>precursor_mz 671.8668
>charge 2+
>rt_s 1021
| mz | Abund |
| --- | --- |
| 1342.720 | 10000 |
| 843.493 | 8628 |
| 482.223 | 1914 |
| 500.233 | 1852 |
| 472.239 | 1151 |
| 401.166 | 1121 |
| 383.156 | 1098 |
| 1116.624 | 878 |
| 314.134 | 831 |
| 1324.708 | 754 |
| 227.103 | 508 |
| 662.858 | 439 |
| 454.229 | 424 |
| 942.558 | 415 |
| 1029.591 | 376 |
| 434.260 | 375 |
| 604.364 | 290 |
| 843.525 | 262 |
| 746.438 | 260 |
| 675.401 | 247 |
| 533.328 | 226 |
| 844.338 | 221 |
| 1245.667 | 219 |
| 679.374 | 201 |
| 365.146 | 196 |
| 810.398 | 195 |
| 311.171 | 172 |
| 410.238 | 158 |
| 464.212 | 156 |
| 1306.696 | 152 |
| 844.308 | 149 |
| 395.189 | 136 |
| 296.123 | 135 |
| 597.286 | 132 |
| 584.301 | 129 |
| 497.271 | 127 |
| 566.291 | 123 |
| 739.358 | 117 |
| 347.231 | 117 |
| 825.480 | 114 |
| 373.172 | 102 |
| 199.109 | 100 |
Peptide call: PESSVPAAAVSSIK
Match probability: 0.90
Other contenders: none in contention
Modified residues: none | Elemental formula: C58H99N15O21 | Calculated monoisotopic mass: 1341.7140 Da | Mass error: +3.8 ppm | Intensity explained: 92% | Bond coverage: 11 of 13 | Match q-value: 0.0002 | Species: Akkermansia muciniphila | Measured neutral mass: 1341.719 Da
Interpreted peaks: {"347.231": "y3", "434.260": "y4", "533.328": "y5", "604.364": "y6", "675.401": "y7", "746.438": "y8", "843.493": "y9", "942.558": "y10", "1029.591": "y11", "1116.624": "y12", "1245.667": "y13", "227.103": "b2", "314.134": "b3", "401.166": "b4", "500.233": "b5", "597.286": "b6", "739.358": "b8", "810.398": "b9", "825.480": "y9-H2O", "296.123": "b3-H2O", "383.156": "b4-H2O", "482.223": "b5-H2O", "199.109": "a2", "373.172": "a4", "472.239": "a5", "662.858": "p-H2O 2+", "1342.720": "p", "311.171": "internal PAAA", "410.238": "internal PAAAV", "497.271": "internal PAAAVS"}

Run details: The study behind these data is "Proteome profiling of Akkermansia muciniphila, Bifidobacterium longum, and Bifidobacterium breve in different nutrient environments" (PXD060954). Sample origin: Akkermansia muciniphila ATCC BAA-835. Sample details: strain: ATCC BAA-835; treatment: monoculture; medium: BHI base medium; material: cell pellet; time: 24 h. The peptides result from digestion with trypsin. Run on timsTOF Pro.